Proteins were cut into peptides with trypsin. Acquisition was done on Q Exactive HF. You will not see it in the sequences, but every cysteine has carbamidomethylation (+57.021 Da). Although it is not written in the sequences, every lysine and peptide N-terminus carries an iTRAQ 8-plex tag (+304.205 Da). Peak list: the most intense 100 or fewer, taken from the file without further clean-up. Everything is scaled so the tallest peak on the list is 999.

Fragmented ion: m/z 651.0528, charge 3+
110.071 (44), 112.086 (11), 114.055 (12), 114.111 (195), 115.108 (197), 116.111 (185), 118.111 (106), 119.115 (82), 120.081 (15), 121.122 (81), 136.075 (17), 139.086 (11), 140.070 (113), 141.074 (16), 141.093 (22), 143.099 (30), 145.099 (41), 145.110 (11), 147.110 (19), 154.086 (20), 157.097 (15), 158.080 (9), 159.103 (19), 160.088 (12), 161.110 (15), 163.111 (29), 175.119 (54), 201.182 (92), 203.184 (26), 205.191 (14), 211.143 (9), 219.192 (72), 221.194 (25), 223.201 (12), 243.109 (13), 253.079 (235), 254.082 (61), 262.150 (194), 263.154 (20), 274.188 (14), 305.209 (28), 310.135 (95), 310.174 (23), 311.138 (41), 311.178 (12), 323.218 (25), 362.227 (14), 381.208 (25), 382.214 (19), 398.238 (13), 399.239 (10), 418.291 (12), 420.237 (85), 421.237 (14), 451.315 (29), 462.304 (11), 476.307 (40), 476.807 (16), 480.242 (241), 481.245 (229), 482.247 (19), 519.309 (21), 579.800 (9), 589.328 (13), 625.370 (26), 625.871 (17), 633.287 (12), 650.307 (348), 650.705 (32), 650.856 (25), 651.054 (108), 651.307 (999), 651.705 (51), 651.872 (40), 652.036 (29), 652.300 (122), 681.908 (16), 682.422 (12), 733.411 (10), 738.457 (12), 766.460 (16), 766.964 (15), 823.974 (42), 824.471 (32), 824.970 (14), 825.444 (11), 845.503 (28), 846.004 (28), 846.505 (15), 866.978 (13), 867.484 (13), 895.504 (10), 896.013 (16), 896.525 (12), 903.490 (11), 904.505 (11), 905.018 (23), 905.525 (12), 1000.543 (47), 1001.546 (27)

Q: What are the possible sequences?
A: DVKPSNILVN[+0.9840]SR
Chance of being right: 99%

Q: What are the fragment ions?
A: tag reporter at 115.11, tag reporter at 114.11, y2 at 262.15, tag reporter at 116.11, p^3 at 651.05, tag reporter at 118.11, b1 at 420.24, tag reporter at 119.12, tag reporter at 121.12, y1 at 175.12, y9 at 1000.54, b3^2 at 476.31, b10^2 iso1 at 846.00, b10^2 at 845.50, y9 iso1 at 1001.55, b6^2 at 625.37, b2 at 519.31, y2 iso1 at 263.15, b6^2 iso1 at 625.87, b7^2 at 681.91, b3^2 iso1 at 476.81, y11^2 at 766.46, y11^2 iso1 at 766.96, b10^2 iso2 at 846.51, b1 iso1 at 421.24, y5 at 589.33, b8^2 at 738.46, immonium R-17 at 112.09, y8 at 903.49